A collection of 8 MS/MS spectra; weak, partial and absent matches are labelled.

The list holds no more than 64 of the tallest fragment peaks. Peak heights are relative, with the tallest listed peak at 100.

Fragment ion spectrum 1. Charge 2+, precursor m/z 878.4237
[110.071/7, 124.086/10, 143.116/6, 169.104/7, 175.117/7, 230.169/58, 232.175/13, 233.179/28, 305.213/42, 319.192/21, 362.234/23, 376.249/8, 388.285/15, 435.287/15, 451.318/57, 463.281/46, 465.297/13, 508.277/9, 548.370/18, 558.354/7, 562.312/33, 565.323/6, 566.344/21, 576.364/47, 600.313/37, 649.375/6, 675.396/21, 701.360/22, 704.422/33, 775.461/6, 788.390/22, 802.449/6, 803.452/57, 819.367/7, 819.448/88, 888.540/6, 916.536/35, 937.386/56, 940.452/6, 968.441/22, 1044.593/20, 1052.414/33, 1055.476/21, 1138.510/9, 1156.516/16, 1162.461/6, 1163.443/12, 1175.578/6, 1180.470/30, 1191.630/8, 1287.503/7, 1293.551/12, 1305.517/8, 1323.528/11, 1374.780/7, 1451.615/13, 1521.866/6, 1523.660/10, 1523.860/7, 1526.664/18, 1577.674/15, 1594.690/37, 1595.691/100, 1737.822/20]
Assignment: [+304.2071]-GTIQDC[+45.9877]STC[+45.9877]K[+304.2071]
ID confidence: 90%
From protein: Integrin alpha-1 (Itga1, Q3V3R4)
Assigned peaks: 305.213 cleaved tag, 362.234 b1, 435.287 a2, 451.318 y1, 463.281 b2, 548.370 a3, 558.354 b3-H2O, 576.364 b3, 600.313 y2, 701.360 y3, 704.422 b4, 788.390 y4, 819.448 b5, 937.386 y5, 940.452 a6, 968.441 b6, 1052.414 y6, 1055.476 b7, 1138.510 b8-H2O, 1156.516 b8, 1162.461 y7-H2O, 1163.443 y7-NH3, 1180.470 y7, 1287.503 b9-H2O, 1293.551 y8, 1305.517 b9

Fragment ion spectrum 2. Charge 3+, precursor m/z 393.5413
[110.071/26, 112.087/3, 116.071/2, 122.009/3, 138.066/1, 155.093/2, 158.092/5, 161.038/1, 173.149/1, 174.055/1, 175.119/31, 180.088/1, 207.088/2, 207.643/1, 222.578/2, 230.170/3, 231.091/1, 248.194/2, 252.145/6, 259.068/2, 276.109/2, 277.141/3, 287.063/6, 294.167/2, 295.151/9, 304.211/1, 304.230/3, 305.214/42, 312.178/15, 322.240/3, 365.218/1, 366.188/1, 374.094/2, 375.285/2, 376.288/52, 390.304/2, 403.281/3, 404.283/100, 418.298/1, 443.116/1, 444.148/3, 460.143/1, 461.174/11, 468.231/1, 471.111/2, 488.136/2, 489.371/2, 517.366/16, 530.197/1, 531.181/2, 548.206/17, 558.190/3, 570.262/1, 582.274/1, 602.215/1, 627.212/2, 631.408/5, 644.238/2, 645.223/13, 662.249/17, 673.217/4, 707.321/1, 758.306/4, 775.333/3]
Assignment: [+304.2071]-VINSC[+45.9877]HR
ID confidence: 90%
From protein: T-complex protein 1 subunit epsilon (Cct5, P80316)
Assigned peaks: 110.071 imm H, 112.087 imm R-NH3, 158.092 y1-NH3, 175.119 y1, 222.578 y3-NH3^2+, 231.091 y3^2+, 259.068 int. C[+45.9877]H-CO, 287.063 int. C[+45.9877]H, 294.167 y2-H2O, 295.151 y2-NH3, 305.214 cleaved tag, 312.178 y2, 374.094 int. SC[+45.9877]H, 376.288 a1, 404.283 b1, 444.148 y3-NH3, 461.174 y3, 488.136 int. NSC[+45.9877]H, 489.371 a2, 517.366 b2, 530.197 y4-H2O, 531.181 y4-NH3, 548.206 y4, 631.408 b3, 644.238 y5-H2O, 645.223 y5-NH3, 662.249 y5, 758.306 y6-NH3, 775.333 y6

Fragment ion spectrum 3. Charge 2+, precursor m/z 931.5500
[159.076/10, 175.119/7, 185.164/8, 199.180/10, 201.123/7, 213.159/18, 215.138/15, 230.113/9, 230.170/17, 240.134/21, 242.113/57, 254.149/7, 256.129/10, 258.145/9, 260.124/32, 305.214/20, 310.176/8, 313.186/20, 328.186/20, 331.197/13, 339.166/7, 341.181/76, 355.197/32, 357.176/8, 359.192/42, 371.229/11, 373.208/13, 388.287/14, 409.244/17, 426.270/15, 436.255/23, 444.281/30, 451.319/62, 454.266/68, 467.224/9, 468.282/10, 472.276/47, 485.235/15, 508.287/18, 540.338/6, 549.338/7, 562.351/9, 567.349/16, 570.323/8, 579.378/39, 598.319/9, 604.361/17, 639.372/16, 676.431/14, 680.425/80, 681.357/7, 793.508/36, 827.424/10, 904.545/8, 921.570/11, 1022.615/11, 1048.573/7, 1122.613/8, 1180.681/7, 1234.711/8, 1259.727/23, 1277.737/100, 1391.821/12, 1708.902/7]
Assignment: [+304.2071]-LADPAVSDLPAGK[+304.2071]
ID confidence: 65%
Assigned peaks: 305.214 cleaved tag, 451.319 y1, 562.351 y3-NH3, 579.378 y3, 604.361 b3, 676.431 y4, 904.545 y6

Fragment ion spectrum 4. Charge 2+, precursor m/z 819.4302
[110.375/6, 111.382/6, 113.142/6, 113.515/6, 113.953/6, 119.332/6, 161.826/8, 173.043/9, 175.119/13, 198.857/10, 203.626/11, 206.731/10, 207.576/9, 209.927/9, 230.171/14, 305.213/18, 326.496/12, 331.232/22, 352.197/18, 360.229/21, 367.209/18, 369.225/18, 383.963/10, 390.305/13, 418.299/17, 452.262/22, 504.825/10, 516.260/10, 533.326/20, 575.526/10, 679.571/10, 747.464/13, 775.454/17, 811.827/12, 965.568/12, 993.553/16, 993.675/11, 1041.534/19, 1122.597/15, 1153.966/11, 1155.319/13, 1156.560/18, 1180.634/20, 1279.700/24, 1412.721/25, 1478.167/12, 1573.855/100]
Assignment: [+304.2071]-IDLEAFEM[+15.9949]PPR
ID confidence: 99%
Share of listed intensity explained: 34% | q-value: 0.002
Assigned peaks: 175.119 y1, 305.213 cleaved tag, 352.197 y3-NH3, 369.225 y3, 390.305 a1, 418.299 b1, 452.262 y4-CH4SO, 516.260 y4, 533.326 b2, 775.454 b4, 965.568 a6, 993.553 b6, 1041.534 y9-CH4SO, 1122.597 b7, 1156.560 y10-CH4SO

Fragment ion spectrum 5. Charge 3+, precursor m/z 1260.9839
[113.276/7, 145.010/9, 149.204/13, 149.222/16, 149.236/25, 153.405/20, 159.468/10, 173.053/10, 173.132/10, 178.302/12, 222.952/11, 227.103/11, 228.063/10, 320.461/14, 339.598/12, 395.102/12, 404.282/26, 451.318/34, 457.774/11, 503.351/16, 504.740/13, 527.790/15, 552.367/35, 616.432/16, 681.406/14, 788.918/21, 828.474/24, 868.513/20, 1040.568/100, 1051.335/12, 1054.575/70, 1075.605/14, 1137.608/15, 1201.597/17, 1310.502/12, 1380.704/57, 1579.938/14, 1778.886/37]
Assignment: [+304.2071]-VVLHDGDPNEPVSDYINANIIM[+15.9949]PEFETK[+304.2071]
ID confidence: 99%
Share of listed intensity explained: 66% | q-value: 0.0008 | From protein: Tyrosine-protein phosphatase non-receptor type 11 (Ptpn11, P35235)
Assigned peaks: 227.103 int. EP, 404.282 b1, 451.318 y1, 503.351 b2, 527.790 y6^2+, 552.367 y2, 616.432 b3, 681.406 y3, 788.918 b12^2+, 828.474 y4, 868.513 b5, 1040.568 b7, 1054.575 y6, 1137.608 b8, 1201.597 y7, 1380.704 b10, 1778.886 b14

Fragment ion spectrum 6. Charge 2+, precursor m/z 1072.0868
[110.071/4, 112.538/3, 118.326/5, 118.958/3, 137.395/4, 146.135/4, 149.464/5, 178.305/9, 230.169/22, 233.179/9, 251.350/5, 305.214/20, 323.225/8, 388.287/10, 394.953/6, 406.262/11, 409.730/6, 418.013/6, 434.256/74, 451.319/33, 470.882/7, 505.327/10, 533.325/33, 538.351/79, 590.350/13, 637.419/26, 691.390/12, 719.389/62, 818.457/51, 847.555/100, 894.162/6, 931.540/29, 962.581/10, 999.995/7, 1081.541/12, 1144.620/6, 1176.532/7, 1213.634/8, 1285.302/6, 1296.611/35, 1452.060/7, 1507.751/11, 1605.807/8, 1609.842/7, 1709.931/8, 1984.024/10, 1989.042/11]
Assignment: [+304.2071]-EVGEVLC[+45.9877]TDPLVSK[+304.2071]
ID confidence: 90%
From protein: Succinate-semialdehyde dehydrogenase, mitochondrial (Aldh5a1, Q8BWF0)
Assigned peaks: 305.214 cleaved tag, 406.262 a1, 434.256 b1, 451.319 y1, 505.327 a2, 533.325 b2, 538.351 y2, 590.350 b3, 637.419 y3, 691.390 a4, 719.389 b4, 818.457 b5, 847.555 y5, 931.540 b6, 962.581 y6, 1296.611 b9, 1605.807 b12

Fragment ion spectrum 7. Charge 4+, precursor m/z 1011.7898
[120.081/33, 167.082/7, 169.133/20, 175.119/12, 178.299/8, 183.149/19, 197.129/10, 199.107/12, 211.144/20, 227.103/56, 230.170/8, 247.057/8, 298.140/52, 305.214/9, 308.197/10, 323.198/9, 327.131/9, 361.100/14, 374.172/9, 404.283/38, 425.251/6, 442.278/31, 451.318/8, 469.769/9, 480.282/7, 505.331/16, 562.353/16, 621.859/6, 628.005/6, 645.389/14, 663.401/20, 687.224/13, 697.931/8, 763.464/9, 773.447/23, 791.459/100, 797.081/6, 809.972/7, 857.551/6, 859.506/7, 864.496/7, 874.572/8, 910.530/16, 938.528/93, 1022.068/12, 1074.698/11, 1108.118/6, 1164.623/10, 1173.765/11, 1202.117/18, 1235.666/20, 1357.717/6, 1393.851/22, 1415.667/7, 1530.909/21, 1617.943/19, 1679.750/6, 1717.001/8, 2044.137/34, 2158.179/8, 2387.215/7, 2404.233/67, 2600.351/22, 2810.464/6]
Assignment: [+304.2071]-VTGTQFPEAPLPVPC[+45.9877]NPNDVSHGYVTVK[+304.2071]PGIR
ID confidence: 90%
From protein: Bifunctional epoxide hydrolase 2 (Ephx2, P34914)
Assigned peaks: 120.081 imm F, 169.133 int. PV-CO, 175.119 y1, 183.149 int. PL-CO, 197.129 int. PV, 199.107 int. PE-CO, 211.144 int. PL, 227.103 int. PE, 247.057 int. PC[+45.9877], 298.140 int. PEA, 305.214 cleaved tag, 308.197 int. PLP, 327.131 int. PND, 361.100 int. PC[+45.9877]N, 374.172 int. FPE, 404.283 b1, 425.251 y4-NH3, 442.278 y4, 505.331 b2, 562.353 b3, 645.389 b4-H2O, 663.401 b4, 687.224 int. PC[+45.9877]NPND, 763.464 a5, 773.447 b5-H2O, 791.459 b5, 857.551 y5-NH3, 874.572 y5, 910.530 a6, 938.528 b6, 1022.068 y16^2+, 1074.698 y7, 1164.623 b8, 1173.765 y8, 1202.117 y19^2+, 1235.666 b9, 1393.851 y10, 1530.909 y11, 1617.943 y12, 1717.001 y13

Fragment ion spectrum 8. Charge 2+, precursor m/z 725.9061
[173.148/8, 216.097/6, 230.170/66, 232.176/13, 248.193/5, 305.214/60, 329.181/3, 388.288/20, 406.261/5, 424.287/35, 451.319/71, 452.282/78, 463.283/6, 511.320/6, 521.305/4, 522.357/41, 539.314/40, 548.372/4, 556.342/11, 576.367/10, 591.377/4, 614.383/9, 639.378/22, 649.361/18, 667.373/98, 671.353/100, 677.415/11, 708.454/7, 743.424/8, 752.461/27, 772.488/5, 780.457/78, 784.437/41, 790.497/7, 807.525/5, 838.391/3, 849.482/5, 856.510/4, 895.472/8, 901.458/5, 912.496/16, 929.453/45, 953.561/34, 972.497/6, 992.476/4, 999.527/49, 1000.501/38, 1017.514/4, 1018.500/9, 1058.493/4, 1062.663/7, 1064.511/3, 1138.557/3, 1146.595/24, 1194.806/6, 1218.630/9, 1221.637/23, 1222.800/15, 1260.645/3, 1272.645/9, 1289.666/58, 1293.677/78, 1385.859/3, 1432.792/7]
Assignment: [+304.2071]-FSQIC[+45.9877]AK[+304.2071]
ID confidence: 90%
From protein: ATP synthase F(1) complex subunit epsilon, mitochondrial (Atp5f1e, P56382)
Assigned peaks: 216.097 int. SQ, 305.214 cleaved tag, 329.181 int. SQI, 424.287 a1, 451.319 y1, 452.282 b1, 511.320 a2, 521.305 b2-H2O, 522.357 y2, 539.314 b2, 639.378 a3, 649.361 b3-H2O, 667.373 b3, 671.353 y3, 752.461 a4, 780.457 b4, 784.437 y4, 895.472 y5-NH3, 901.458 a5, 912.496 y5, 929.453 b5, 999.527 y6

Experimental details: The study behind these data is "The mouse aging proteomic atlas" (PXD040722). Biological source: Mus musculus. The protease here was trypsin. Measurements were performed with Orbitrap Fusion Lumos as the instrument.